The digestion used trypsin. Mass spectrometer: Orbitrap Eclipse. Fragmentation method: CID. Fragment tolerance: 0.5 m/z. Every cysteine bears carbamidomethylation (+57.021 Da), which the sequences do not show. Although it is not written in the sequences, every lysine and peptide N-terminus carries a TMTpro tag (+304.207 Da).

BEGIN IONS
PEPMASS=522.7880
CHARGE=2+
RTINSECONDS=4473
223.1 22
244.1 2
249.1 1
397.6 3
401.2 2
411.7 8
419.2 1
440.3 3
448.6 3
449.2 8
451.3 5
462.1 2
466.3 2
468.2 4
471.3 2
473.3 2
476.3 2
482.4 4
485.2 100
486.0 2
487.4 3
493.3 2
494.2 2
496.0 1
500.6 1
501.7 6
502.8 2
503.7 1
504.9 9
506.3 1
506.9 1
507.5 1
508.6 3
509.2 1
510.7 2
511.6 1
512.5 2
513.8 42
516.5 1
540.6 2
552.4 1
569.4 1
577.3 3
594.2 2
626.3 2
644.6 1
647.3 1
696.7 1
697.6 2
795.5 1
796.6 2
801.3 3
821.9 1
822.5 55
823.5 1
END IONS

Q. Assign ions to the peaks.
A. 223.1 y(2) +FG | 577.3 y(6) | 468.2 b(1) +Y | 822.5 b(5) | 401.2 y(4)-H2O | 440.3 a(1) | 513.8 parent-H2O²⁺ | 823.5 b(5) 13C

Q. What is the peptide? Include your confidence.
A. YTGPVFG
Probability correct: 90%
Not ruled out: none found

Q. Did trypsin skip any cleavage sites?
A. No, none.

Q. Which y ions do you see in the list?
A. y2 and y6.